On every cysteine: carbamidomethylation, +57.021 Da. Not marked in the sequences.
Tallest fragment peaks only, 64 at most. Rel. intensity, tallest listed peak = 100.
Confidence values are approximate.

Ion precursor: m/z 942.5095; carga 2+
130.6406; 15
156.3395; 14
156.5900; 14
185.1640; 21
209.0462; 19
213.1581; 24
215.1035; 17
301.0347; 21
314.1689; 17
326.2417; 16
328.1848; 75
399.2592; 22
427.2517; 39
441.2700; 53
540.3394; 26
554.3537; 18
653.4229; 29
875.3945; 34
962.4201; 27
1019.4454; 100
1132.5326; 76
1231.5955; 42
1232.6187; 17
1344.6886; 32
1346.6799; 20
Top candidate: LVDVILVIGSPNSSNSNR (0.99)
Elemental formula: C80H138N24O28
Theoretical neutral mass: 1883.0112 Da
Error: -3.6 ppm
Matched intensity: 82%
Backbone bonds with an ion: 9 of 17
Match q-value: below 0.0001
Taxon: Nitrospira moscoviensis
Precursor neutral mass: 1883.004 Da
Order not shown by the fragments: L1-V2, P11-R18
Peak identities: 875.3945 (y8) | 962.4201 (y9) | 1019.4454 (y10) | 1132.5326 (y11) | 1231.5955 (y12) | 1344.6886 (y13) | 213.1581 (b2) | 328.1848 (b3) | 427.2517 (b4) | 540.3394 (b5) | 653.4229 (b6) | 185.1640 (a2) | 399.2592 (a4) | 215.1035 (internal VD) | 314.1689 (internal VDV) | 326.2417 (internal VIL) | 441.2700 (internal DVIL)

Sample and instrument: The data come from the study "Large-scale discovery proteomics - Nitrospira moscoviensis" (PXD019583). Organism: Nitrospira moscoviensis. Sample conditions: run type: fraction series; strain: M-1; genome: NZ_CP011801.1; material: cells; medium: NOB mineral salts medium with nitrite; setting: membrane bioreactor, steady state; extract: soluble protein fraction, high pH reversed-phase fractionated; fraction: high pH fraction 8. Proteins were cut into peptides with trypsin. The mass spectrometer used for acquisition was Q Exactive.